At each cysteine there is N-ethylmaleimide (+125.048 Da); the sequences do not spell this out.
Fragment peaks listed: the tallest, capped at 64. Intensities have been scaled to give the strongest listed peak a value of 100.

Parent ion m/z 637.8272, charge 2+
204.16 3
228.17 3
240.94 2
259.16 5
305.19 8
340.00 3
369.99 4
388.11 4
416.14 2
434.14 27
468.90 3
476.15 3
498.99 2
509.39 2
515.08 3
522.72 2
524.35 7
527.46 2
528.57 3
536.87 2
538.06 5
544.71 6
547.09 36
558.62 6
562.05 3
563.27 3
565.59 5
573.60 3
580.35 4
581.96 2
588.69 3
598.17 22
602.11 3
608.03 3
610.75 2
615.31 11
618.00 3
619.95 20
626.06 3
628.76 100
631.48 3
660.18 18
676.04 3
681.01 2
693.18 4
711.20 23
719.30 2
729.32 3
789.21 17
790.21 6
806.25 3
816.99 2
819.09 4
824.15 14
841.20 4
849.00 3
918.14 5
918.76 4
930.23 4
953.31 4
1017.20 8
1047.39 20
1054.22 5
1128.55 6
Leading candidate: QVEEEIIETGK (almost certain, 99%)
Modifications: none; Formula: C54H91N13O22; Precursor mass error: -0.2 ppm; Share of listed intensity explained: 64%; Backbone bonds with an ion: 7 of 10; Observed mass: 1273.640 Da
Peak assignments:
204.16 3 y2
228.17 3 b2
240.94 2 ?
259.16 5 ?
305.19 8 y3
340.00 3 b3-NH3
369.99 4 ?
388.11 4 ?
416.14 2 y4-H2O
434.14 27 y4
468.90 3 ?
476.15 3 ?
498.99 2 ?
509.39 2 ?
515.08 3 ?
522.72 2 ?
524.35 7 ?
527.46 2 ?
528.57 3 ?
536.87 2 ?
538.06 5 ?
544.71 6 ?
547.09 36 y5
558.62 6 ?
562.05 3 ?
563.27 3 ?
565.59 5 ?
573.60 3 ?
580.35 4 ?
581.96 2 ?
588.69 3 ?
598.17 22 b5-NH3
602.11 3 ?
608.03 3 ?
610.75 2 ?
615.31 11 b5
618.00 3 ?
619.95 20 ?
626.06 3 ?
628.76 100 precursor-H2O++
631.48 3 ?
660.18 18 y6
676.04 3 ?
681.01 2 ?
693.18 4 ?
711.20 23 b6-NH3
719.30 2 ?
729.32 3 ?
789.21 17 y7
790.21 6 y7 isotope
806.25 3 ?
816.99 2 ?
819.09 4 ?
824.15 14 b7-NH3
841.20 4 b7
849.00 3 ?
918.14 5 ?
918.76 4 ?
930.23 4 ?
953.31 4 b8-NH3
1017.20 8 ?
1047.39 20 y9
1054.22 5 ?
1128.55 6 ?

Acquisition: Proteolytic enzyme: trypsin. Fragment spectra were generated by CID and measured on Orbitrap Fusion Lumos. Fragment masses are of low resolution, good to about 0.5 m/z.